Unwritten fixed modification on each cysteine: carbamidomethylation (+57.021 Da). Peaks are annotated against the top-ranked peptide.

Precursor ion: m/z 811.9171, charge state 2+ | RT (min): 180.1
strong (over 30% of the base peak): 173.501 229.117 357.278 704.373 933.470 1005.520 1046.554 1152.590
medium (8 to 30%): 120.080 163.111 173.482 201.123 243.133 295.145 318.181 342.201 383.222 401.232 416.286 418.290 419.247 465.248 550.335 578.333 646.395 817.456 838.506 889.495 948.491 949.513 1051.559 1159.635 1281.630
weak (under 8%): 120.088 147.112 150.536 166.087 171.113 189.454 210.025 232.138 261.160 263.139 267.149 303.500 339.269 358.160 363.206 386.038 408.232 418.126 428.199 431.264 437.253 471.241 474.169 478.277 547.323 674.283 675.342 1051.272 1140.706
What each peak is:
mz,ion
232.138,y2 +GR
478.277,y4 +FV
704.373,y6 +PE
817.456,y7 +I
948.491,y8 +M
1005.520,y9 +G
1152.590,y10 +F
1281.630,y11 +E
229.117,b2 +DL
342.201,b3 +I
471.241,b4 +E
675.342,b6 +FG
201.123,a2
120.080,F immonium
Proposed peptides:
1) DLIEFGMIPEFVGR - 0.99
Mods: none | Mass error: +1.4 ppm | Intensity explained: 37% | Taxon: Mus musculus | Measured neutral mass: 1621.820 Da | Order taken from the database: D1-L2, P9-E10, F11-V12, G13-R14

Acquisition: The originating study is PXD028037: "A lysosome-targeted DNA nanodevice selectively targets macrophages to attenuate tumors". The sample was sourced from Mus musculus. The proteins were cleaved with trypsin. Fragment spectra were generated by HCD and measured on Orbitrap Fusion Lumos.